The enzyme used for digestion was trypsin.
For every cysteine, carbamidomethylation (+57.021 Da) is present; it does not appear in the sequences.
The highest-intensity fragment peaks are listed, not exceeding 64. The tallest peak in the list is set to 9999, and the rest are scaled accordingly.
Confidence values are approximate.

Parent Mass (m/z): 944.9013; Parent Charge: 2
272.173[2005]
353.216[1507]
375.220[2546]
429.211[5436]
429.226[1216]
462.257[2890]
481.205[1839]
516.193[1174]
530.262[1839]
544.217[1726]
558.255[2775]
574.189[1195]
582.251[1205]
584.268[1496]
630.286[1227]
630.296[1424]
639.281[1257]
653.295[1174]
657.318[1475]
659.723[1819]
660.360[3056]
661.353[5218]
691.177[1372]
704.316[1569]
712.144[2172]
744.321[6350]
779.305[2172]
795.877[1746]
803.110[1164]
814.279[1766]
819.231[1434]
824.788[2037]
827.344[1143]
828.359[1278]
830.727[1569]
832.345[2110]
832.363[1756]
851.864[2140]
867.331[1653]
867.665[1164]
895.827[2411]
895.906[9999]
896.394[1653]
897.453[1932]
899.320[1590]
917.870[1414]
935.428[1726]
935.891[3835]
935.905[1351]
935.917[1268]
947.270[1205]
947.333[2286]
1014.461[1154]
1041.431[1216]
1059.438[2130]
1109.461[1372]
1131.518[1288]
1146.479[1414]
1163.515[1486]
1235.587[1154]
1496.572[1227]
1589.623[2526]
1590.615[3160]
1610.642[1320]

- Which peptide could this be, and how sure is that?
  WLEEADSSSGS(+79.97)PTSIDK
How sure: 0.85
Could also be: WLEEADSS(+79.97)SGSPTSIDK [0.05]; WLEEADSSS(+79.97)GSPTSIDK [0.05]

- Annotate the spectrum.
  y3 at 375.220 | y4 at 462.257 | y6 at 660.360 | y7 at 827.344 | y15 at 1589.623 | y16++ at 851.864 | b3 at 429.211 | b4 at 558.255 | b6 at 744.321 | y10-NH3 at 1041.431 | b14-H2O at 1496.572 | a2 at 272.173 | a4 at 530.262 | parent-H3PO4++ at 895.906 | parent-H2O++ at 935.891 | y15 13C at 1590.615

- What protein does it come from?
  POU domain, class 3, transcription factor 2 (POU3F2, P20265), residues 331 to 347.

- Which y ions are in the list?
  y3, y4, y6, y7, y15 and y16.

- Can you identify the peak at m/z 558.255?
  m/z 558.255 is labelled b4, which refers to the first 4 residues (WLEE), charge 1+.